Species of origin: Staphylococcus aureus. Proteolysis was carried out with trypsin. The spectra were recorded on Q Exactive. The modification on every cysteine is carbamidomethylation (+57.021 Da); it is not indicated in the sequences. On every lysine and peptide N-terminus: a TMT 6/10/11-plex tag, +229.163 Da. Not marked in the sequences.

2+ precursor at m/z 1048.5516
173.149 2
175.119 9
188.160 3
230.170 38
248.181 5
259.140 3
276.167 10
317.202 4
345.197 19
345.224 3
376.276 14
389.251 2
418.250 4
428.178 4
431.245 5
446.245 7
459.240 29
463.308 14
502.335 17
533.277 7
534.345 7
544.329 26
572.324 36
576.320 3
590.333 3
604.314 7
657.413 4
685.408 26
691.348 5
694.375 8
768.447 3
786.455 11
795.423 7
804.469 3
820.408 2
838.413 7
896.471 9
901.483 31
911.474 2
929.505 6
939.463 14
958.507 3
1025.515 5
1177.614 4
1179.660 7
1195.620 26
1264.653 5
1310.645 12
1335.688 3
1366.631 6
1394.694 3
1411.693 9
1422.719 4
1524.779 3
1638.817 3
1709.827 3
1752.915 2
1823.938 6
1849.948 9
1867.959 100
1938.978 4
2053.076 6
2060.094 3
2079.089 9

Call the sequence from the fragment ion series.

Since the precursor at m/z 1048.5516 has charge 2+, its neutral mass is 2095.089 Da.

y series (read from the C-terminus; start 19.018, water plus a proton):
y1 376.276: +357.258 = K(+229.16)
y2 463.308: +87.032 = S
y3 534.345: +71.037 = A
y4 694.375: +160.030 = C(+57.02)
y5 795.423: +101.048 = T
y6 896.471: +101.048 = T
y7 1025.515: +129.044 = E
y9 1195.620: +170.105 = a gap that fits A + V, or G + L/I (order open)
y10 1310.645: +115.025 = perhaps D
y11 1411.693: +101.048 = T
y12 1524.779: +113.086 = L/I
Beyond the last y ion, up to the whole peptide (MH+): 571.32 = a gap (residues unknown)

b series, read from the N-terminus, starting from a proton (1.007):
b1 345.197: +344.190 = D with the terminal +229.16
b2 459.240: +114.043 = N
b3 572.324: +113.084 = L/I
b4 685.408: +113.084 = L/I
b5 786.455: +101.047 = T
b6 901.483: +115.028 = perhaps D
b7 958.507: +57.024 = G

Joining the ladders at b 958.507 and y 1025.515: 113.08 = L/I

Sequence with mass gaps: DNLLT(115.028 Da)GLETTCASK. I and L are not distinguished.

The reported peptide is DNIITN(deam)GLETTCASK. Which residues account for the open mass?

N(deam) weighs 115.027, for the gap of 115.028.
Peptide mass: 2095.087 Da (calculated).

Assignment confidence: high, 99%
Peak annotations: [(376.276, "y1 +K"), (463.308, "y2 +S"), (534.345, "y3 +A"), (694.375, "y4 +C"), (795.423, "y5 +T"), (896.471, "y6 +T"), (1025.515, "y7 +E"), (1195.620, "y9 +GL"), (1310.645, "y10 +N(deam)"), (1411.693, "y11 +T"), (1524.779, "y12 +I"), (345.197, "b1 +D"), (459.240, "b2 +N"), (572.324, "b3 +I"), (685.408, "b4 +I"), (786.455, "b5 +T"), (901.483, "b6 +N(deam)"), (958.507, "b7 +G"), (1177.614, "y9-H2O"), (768.447, "b5-H2O"), (317.202, "a1"), (431.245, "a2"), (544.329, "a3"), (657.413, "a4"), (230.170, "intact tag")]